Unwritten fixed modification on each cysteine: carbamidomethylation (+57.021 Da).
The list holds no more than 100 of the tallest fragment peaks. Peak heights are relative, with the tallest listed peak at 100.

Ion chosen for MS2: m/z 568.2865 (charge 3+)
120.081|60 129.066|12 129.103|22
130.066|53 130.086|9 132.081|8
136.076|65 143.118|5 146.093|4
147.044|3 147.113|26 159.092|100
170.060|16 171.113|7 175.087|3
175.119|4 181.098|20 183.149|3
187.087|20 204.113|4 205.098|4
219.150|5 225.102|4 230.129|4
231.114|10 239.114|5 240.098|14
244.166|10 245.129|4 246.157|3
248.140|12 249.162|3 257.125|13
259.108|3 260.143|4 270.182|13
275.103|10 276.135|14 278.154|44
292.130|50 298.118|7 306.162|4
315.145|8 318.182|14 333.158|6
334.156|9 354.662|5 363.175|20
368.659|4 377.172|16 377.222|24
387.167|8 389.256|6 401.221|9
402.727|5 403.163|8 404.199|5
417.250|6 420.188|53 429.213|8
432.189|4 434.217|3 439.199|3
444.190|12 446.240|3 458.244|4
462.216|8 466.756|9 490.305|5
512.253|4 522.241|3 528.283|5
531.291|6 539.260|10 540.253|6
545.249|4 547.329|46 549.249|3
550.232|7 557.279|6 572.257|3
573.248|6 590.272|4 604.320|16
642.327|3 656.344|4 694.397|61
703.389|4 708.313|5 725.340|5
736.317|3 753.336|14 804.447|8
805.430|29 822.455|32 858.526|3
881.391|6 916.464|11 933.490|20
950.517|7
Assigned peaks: 120.081: imm. F, 129.103: y1-H2O, 130.086: y1-NH3, 136.076: imm. Y, 143.118: int(GL-CO), 147.113: y1, 159.092: imm. W, 171.113: int(GL), 205.098: int(FG), 231.114: int(VM), 248.140: int(QF-CO), 257.125: int(QQ), 260.143: y2-H2O, 270.182: int(GLV), 275.103: b2-NH3, 276.135: int(QF), 278.154: y2, 292.130: b2, 306.162: int(FW-CO), 315.145: int(WQ), 318.182: int(FGL), 333.158: int(QFG), 334.156: int(FW), 377.222: y3, 401.221: int(GLVM), 403.163: b3-NH3, 404.199: int(QQF), 417.250: int(FGLV), 420.188: b3, 446.240: int(QFGL), 462.216: int(QFW), 490.305: y4, 547.329: y5, 549.249: b4-H2O, 550.232: b4-NH3, 590.272: int(QQFW), 694.397: y6, 725.340: a5, 736.317: b5-NH3, 753.336: b5, 805.430: y7-NH3, 822.455: y7, 881.391: b6, 933.490: y8-NH3, 950.517: y8
Peptide: YQQFWQQFGLVMK
Probability correct: 0.99
PTMs: none; Chemical formula: C82H115N19O19S; Monoisotopic mass: 1701.8337 Da; Mass error: +2.3 ppm; Share of listed intensity explained: 67%; Bonds covered: 10 of 12; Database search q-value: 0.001; From protein: Chaperone protein HtpG (htpG, Q7N0P4); Protein positions: 374-386; Species: Photorhabdus laumondii; Measured neutral mass: 1701.838 Da

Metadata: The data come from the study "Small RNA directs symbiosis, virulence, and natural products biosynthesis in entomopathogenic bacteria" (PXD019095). Sample source (organism): Photorhabdus laumondii. Enzyme: trypsin. MS used: Q Exactive.